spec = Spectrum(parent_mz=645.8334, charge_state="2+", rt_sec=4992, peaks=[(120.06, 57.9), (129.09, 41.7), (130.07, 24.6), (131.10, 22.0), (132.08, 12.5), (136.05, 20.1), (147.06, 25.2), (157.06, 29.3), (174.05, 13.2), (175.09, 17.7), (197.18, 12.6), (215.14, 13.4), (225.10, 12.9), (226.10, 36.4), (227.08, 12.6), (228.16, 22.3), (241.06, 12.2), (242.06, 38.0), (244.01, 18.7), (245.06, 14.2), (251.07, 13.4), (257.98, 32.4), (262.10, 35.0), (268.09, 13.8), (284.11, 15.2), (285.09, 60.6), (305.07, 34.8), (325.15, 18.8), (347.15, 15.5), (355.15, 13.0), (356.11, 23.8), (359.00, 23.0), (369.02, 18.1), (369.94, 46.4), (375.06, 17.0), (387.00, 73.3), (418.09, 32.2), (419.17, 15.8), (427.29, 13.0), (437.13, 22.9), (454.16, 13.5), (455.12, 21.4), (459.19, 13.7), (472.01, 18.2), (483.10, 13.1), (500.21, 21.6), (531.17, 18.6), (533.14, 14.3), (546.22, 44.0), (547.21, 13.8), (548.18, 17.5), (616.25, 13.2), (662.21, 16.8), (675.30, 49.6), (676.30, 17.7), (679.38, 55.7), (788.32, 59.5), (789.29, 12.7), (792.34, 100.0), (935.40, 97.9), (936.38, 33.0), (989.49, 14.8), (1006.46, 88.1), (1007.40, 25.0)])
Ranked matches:
  [Carbamyl]-LQAFIESHFR - medium
Matched peaks: 120.06 immonium F; 129.09 a1; 157.06 b1; 175.09 y1; 268.09 b2-NH3; 285.09 b2; 305.07 y2-NH3; 356.11 b3; 459.19 y3; 546.22 y4; 547.21 y4 13C; 616.25 b5; 675.30 y5; 676.30 y5 13C; 788.32 y6; 789.29 y6 13C; 935.40 y7; 936.38 y7 13C; 1006.46 y8; 1007.40 y8 13C

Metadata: Proteins were cut into peptides with trypsin. Fragmentation mode: HCD. Fragment tolerance: 0.5 m/z.